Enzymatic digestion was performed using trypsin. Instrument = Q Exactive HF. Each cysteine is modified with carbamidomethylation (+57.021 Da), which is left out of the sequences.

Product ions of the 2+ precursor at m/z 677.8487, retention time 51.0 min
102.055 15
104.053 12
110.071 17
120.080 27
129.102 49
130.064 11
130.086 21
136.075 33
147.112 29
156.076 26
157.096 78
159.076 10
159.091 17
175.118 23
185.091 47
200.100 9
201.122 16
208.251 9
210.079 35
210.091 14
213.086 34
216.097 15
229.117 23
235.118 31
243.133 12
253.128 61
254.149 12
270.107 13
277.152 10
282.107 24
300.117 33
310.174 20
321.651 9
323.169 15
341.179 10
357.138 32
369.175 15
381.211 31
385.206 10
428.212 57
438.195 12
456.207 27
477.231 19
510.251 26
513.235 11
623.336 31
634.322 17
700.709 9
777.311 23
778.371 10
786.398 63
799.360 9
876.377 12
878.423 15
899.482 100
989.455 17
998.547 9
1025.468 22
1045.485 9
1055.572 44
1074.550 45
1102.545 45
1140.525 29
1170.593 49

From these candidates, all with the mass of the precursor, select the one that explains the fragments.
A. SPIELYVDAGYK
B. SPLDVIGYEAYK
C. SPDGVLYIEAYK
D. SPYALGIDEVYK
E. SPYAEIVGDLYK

Answer: C (SPDGVLYIEAYK). Totals of matched b and y ions: 5 for A, 7 for B, 15 for C, 5 for D and 5 for E.

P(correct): 0.99
Annotation: y1 147.11, y2 310.17, y3 381.21, y4 510.25, y5 623.34, y6 786.40, y7 899.48, y8 998.55, y9 1055.57, y10 1170.59, y11²⁺ 634.32, b2 185.09, b3 300.12, b4 357.14, b5 456.21, y1-H2O 129.10, y1-NH3 130.09, b3-H2O 282.11, b5-H2O 438.20, a2 157.10, a5 428.21, internal PD 213.09, internal IE 243.13, internal PDG 270.11, internal LY 277.15, internal PDGV 369.18, internal DGVL 385.21, internal YIEA 477.23, E immonium 102.06, Y immonium 136.08